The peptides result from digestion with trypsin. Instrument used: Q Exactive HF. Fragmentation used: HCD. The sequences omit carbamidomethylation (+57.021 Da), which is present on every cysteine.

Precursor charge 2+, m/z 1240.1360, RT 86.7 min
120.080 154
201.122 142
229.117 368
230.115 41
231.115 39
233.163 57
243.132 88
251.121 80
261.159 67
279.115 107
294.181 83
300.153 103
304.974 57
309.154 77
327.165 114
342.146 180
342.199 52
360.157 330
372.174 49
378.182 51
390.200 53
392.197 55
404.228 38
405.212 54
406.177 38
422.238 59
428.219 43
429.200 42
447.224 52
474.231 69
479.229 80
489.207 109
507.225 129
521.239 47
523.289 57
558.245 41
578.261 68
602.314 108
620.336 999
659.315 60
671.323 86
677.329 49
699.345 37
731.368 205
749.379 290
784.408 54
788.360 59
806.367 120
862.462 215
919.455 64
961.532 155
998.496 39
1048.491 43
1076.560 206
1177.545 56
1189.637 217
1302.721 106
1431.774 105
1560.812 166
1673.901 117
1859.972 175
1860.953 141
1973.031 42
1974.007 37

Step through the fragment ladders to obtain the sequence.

In neutral form, the 2+ precursor at m/z 1240.1360 has a mass of 2478.257 Da.

y series, C-terminal residue first, counted from water plus a proton (19.018):
y2 294.181: +275.163 = possibly F + K
y3 422.238: +128.057 = Q
y4 523.289: +101.051 = T
y5 620.336: +97.047 = P
y6 749.379: +129.043 = E
y7 862.462: +113.083 = L/I
y8 961.532: +99.070 = V
y9 1076.560: +115.028 = D
y10 1189.637: +113.077 = L/I
y11 1302.721: +113.084 = L/I
y12 1431.774: +129.053 = E
y13 1560.812: +129.038 = E
y14 1673.901: +113.089 = L/I
y 1859.972: +186.071 = possibly W, or A + D, or E + G
The whole peptide (MH+) lies 619.29 above the last y ion, matching an unread stretch

b ions in order from the N-terminus, measured from a proton (1.007):
b2 229.117: +228.110 = possibly D + L/I, or E + V, or M + P
b3 360.157: +131.040 = M
b4 507.225: +147.068 = F
b6 677.329: +170.104 = possibly A + V, or G + L/I
b7 806.367: +129.038 = E
b8 919.455: +113.088 = L/I
b9 1048.491: +129.036 = E
b10 1177.545: +129.054 = E

Joining the ladders at b 507.225 and y 1859.972: 113.08 = L/I
Joining the ladders at b 677.329 and y 1859.972: 57.03 = G

Sequence with mass gaps: {228.110}MFLGELEELLDVLEPTQ{275.163}. Any L could be I.

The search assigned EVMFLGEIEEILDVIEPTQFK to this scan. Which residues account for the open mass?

228.110: EV, 228.111 by calculation
275.163: FK, 275.163 by calculation
Whole peptide: calculated 2478.260 Da, measured 2478.257.

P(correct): 99%
Interpreted peaks:
  294.18 y2
  422.24 y3
  523.29 y4
  620.34 y5
  749.38 y6
  862.46 y7
  961.53 y8
  1076.56 y9
  1189.64 y10
  1302.72 y11
  1431.77 y12
  1560.81 y13
  1673.90 y14
  1859.97 y16
  1973.03 y17
  229.12 b2
  360.16 b3
  507.23 b4
  677.33 b6
  806.37 b7
  919.46 b8
  1048.49 b9
  1177.55 b10
  404.23 y3-H2O
  405.21 y3-NH3
  731.37 y6-H2O
  342.15 b3-H2O
  659.32 b6-H2O
  788.36 b7-H2O
  201.12 a2
  479.23 a4
  231.12 int VM
  233.16 int FL-CO
  243.13 int EI
  251.12 int MF-CO
  261.16 int FL
  279.12 int MF
  300.15 int LGE
  309.15 int PTQ-H2O
  327.17 int PTQ
  342.20 int ILD
  372.17 int EIE
  378.18 int VMF
  392.20 int MFL
  447.22 int FLGE
  474.23 int PTQF
  120.08 immonium F